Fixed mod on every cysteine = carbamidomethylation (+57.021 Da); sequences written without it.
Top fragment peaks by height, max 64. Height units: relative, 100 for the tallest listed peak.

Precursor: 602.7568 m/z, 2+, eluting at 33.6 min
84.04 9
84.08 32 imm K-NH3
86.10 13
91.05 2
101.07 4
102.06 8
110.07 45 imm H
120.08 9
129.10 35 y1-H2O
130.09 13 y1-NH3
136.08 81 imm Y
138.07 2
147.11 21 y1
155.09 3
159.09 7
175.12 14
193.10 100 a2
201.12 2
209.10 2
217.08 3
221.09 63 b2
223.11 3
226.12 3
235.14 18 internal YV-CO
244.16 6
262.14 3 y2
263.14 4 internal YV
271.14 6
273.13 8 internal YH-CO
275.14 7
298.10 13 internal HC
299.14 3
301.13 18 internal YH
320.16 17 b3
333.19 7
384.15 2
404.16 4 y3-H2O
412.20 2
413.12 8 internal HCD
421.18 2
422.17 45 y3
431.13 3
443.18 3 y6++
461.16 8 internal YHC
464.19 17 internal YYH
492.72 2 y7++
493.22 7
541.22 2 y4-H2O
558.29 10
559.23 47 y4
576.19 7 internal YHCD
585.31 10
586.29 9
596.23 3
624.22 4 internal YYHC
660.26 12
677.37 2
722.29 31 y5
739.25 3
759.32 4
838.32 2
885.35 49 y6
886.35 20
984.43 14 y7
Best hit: GYVYYHCDK (prob. 99%)
Modifications: only the fixed ones | Elemental formula: C55H73N13O16S | Theoretical neutral mass: 1203.5019 Da | Error: -2.4 ppm | Intensity explained: 78% | Cleavages seen: 7 of 8 | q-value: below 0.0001

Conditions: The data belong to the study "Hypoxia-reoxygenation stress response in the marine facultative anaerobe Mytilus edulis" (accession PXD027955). The material is from Mytilus edulis. The proteins had been digested by trypsin. The data come from Q Exactive.